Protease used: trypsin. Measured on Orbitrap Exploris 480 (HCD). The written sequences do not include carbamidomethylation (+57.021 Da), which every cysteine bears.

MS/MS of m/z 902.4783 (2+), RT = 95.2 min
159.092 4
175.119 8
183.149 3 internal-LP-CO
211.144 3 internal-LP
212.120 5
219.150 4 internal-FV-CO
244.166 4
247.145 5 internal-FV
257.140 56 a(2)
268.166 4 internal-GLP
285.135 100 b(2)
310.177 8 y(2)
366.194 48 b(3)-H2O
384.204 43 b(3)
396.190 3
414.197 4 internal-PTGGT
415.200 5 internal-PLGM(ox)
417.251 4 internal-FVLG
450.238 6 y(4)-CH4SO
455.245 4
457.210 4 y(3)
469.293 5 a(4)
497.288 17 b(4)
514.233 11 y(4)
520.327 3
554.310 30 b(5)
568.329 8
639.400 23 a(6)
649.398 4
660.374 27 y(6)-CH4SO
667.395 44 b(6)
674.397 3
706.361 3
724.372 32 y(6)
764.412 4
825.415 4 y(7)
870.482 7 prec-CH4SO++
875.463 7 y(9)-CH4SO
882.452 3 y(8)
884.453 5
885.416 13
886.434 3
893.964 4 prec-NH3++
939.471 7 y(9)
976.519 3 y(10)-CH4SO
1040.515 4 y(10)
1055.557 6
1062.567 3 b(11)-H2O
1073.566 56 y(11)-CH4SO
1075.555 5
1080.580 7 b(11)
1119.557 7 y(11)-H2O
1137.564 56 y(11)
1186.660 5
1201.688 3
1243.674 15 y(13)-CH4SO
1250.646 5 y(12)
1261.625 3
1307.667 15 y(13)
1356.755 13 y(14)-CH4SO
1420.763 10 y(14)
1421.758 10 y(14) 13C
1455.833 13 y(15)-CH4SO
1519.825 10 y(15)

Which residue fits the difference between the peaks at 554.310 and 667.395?
Observed difference: 113.085. Matching residue: leucine or isoleucine (L/I). Residue mass: 113.084.

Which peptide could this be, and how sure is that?
#1 HFVLGLPTGGTPLGM(ox)YK (0.99)